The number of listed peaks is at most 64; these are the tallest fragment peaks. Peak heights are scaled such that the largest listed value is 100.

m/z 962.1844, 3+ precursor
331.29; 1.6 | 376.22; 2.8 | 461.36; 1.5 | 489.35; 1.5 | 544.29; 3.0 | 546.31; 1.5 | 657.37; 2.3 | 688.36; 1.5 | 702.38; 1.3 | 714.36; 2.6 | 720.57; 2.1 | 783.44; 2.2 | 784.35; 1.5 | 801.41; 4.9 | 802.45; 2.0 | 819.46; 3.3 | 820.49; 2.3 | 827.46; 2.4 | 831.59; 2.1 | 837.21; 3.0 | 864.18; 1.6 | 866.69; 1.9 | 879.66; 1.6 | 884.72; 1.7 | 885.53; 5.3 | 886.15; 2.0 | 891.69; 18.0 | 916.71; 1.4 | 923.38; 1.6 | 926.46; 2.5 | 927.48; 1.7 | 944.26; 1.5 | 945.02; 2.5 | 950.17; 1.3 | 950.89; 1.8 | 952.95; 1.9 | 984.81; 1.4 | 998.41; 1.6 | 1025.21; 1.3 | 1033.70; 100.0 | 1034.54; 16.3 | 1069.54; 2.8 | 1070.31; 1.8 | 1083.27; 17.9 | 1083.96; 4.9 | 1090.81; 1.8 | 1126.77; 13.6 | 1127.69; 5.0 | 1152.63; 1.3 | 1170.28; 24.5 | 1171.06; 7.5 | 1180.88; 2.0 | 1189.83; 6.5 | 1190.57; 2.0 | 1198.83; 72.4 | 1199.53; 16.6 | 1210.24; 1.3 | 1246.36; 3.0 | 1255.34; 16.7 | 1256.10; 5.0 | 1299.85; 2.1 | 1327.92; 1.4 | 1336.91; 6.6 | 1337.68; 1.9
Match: VLYIGSSVPLETTEGLEAIQQPLRDR
Posterior probability: 0.90
Elemental formula: C127H210N34O42; Calculated mass: 2883.5342 Da; Share of listed intensity explained: 68%; Cleavages seen: 8 of 25; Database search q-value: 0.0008; Stretches of unproven order: V1-L2, L10-R26
Ion assignments:
| m/z | ion |
|---|---|
| 376.22 | b3 |
| 657.37 | y17^3 |
| 720.57 | b7 |
| 801.41 | b8-H2O |
| 802.45 | b8-H2O iso1 |
| 819.46 | b8 |
| 837.21 | y23^3 |
| 891.69 | y24^3 |
| 1033.70 | y18^2 |
| 1083.27 | y19^2 |
| 1126.77 | y20^2 |
| 1170.28 | y21^2 |
| 1198.83 | y22^2 |
| 1246.36 | y23-H2O^2 |
| 1255.34 | y23^2 |
| 1336.91 | y24^2 |

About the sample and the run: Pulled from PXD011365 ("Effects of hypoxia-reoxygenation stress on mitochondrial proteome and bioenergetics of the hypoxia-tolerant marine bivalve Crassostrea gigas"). Derived from Magallana gigas. Experimental condition: material: gill mitochondria; extract: phosphoprotein-enriched mitochondrial proteins. Peptides were generated by digestion with trypsin. Fragment m/z values are accurate only to about 0.5.